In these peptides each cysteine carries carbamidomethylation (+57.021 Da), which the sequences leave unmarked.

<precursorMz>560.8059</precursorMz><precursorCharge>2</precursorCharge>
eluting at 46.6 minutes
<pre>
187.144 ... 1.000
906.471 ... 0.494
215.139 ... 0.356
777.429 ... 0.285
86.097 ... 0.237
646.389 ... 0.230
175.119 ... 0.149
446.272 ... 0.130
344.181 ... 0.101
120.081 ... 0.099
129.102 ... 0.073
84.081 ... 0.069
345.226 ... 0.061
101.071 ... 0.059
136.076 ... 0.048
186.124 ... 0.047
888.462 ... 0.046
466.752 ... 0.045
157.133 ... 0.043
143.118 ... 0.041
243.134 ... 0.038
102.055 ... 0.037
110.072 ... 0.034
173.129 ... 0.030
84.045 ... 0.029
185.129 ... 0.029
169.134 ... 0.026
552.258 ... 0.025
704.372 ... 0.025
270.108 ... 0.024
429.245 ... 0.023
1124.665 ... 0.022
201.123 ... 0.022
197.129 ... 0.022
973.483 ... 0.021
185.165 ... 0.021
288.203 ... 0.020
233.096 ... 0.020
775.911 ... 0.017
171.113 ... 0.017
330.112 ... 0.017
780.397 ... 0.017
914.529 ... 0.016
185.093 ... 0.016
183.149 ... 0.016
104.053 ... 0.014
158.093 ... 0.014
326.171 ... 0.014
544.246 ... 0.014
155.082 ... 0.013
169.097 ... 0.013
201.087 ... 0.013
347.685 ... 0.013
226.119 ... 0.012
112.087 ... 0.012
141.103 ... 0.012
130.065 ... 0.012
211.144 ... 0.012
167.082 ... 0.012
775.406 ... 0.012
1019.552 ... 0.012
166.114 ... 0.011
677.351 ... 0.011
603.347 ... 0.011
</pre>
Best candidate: TLEMSITGIR
Reliability: almost certain, 99%
PTMs: none
Chemical formula: C47H85N13O16S
Calculated mass: 1119.5958 Da
Explained intensity: 78%
Bonds covered: 8 of 9
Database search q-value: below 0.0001
Organism: Frankia alni
Residues the ladder does not order: S5-I6
Fragment assignments: y1 at 175.119, y2 at 288.203, y3 at 345.226, y4 at 446.272, y6 at 646.389, y7 at 777.429, y8 at 906.471, y9 at 1019.552, b2 at 215.139, b3 at 344.181, y1-NH3 at 158.093, y4-NH3 at 429.245, y8-H2O at 888.462, b2-H2O at 197.129, b3-H2O at 326.171, b5-H2O at 544.246, a2 at 187.144, internal GI-CO at 143.118, internal GI at 171.113, internal SI-CO at 173.129, internal SI at 201.123, internal LE at 243.134, imm. E-H2O at 84.045, imm. L/I at 86.097, imm. E at 102.055, imm. M at 104.053, imm. R-NH3 at 112.087

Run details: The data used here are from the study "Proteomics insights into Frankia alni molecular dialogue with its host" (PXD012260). The sample derives from Frankia alni ACN14a. Sample details: strain: ACN14a. The proteins had been digested by trypsin. Spectra were acquired on Q Exactive.